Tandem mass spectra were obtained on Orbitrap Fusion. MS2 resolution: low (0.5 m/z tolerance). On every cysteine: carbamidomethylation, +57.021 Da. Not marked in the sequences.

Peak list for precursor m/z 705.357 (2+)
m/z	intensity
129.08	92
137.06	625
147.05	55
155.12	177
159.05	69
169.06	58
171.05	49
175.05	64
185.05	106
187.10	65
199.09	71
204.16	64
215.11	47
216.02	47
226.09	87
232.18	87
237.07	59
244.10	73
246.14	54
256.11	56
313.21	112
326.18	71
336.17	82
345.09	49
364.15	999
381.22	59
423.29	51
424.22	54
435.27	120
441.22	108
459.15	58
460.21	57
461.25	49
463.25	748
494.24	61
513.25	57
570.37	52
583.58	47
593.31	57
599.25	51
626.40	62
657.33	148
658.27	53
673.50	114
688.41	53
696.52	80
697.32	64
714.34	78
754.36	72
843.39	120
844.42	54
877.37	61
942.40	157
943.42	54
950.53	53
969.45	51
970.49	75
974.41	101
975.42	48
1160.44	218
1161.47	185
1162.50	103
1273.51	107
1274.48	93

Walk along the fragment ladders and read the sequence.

For the precursor at m/z 705.357 in charge state 2+, the neutral mass is 1408.699 Da.

y-ion ladder, read starting at the C-terminus, from H2O plus a proton (19.018):
y? 155.12: +136.10 = a gap, not read here
y? 226.09: +70.97 = A
y? 313.21: +87.12 = S
y? 441.22: +128.01 = K/Q
y? 570.37: +129.15 = E
y? 657.33: +86.96 = S
y? 843.39: +186.06 = W
y? 974.41: +131.02 = M
y? 1160.44: +186.03 = a gap that may be W, or A + D, or E + G, or S + V (this step gives no order)
y? 1273.51: +113.07 = L/I
What remains between the final y ion and the whole peptide (MH+)? 136.20 = a gap, not read here

That gives {136.20}L{186.03}MWSE(K/Q)SA{136.10}; these steps do not settle the rest. Each L may be isoleucine.

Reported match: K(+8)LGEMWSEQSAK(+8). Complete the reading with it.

Gap 136.20 -> K(+8) (136.109)
Gap 186.03 -> GE (186.064)
Gap 136.10 -> K(+8) (136.109)
The peptide's calculated mass is 1408.699 Da.

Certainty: almost certain
Assignments: y1-H2O at 137.06, y1 at 155.12, imm W at 159.05, y2 at 226.09, b2-H2O at 232.18, y3 at 313.21, y4-H2O at 423.29, y4-NH3 at 424.22, y4 at 441.22, y5 at 570.37, y6 at 657.33, y6 13C at 658.27, p-H2O^2 at 696.52, y7 at 843.39, y7 13C at 844.42, b8 at 969.45, y8 at 974.41, y8 13C at 975.42, y10 at 1160.44, y10 13C at 1161.47, y11 at 1273.51, y11 13C at 1274.48